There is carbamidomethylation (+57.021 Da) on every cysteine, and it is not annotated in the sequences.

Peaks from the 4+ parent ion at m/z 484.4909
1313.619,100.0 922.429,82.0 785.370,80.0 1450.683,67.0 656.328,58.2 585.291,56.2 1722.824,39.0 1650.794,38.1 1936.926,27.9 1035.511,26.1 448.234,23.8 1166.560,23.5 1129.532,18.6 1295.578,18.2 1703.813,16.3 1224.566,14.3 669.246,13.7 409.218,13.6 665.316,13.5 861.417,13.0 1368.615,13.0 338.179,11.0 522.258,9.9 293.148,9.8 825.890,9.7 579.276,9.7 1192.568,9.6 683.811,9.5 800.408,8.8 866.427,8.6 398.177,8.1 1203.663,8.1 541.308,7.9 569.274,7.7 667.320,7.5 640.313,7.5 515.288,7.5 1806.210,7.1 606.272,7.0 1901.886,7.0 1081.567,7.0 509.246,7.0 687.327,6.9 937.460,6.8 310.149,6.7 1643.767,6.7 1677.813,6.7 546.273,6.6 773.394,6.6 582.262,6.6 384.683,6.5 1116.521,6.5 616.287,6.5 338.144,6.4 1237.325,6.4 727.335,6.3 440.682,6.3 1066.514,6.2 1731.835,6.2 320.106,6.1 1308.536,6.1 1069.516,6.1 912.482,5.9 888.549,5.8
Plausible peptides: {"NVASLHFMLHEAHCLR": "99%"}
Modifications: only the fixed ones
Formula: C84H131N27O22S2
Calculated monoisotopic mass: 1933.9403 Da
Precursor mass error: -3.0 ppm
Intensity explained: 60%
Bonds covered: 11 of 15
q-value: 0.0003
Protein's organism: Mus musculus
Neutral mass: 1933.934 Da
Order not shown by the fragments: N1-V2, S4-L5, C14-R16
Peak assignments: y4++ 293.15, int. HEA 338.14, int. SLH 338.18, int. ASLH 409.22, y3 448.23, y4 585.29, b11++ 640.31, y5 656.33, b12-NH3++ 667.32, y6 785.37, y14++ 861.42, y7 922.43, y8 1035.51, y9 1166.56, y10 1313.62, y11 1450.68, y13 1650.79, y14-H2O 1703.81

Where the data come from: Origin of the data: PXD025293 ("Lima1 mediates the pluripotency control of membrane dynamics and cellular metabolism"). Sample origin: Mus musculus. The sample: treatment: proximity-dependent biotinylation of Lima1 interactors; extract: anti-biotin antibody enrichment of biotinylated peptides. Protease: trypsin. Instrument of acquisition: timsTOF Pro. Fragment peaks have been charge-reduced to 1+ wherever their charge could be determined.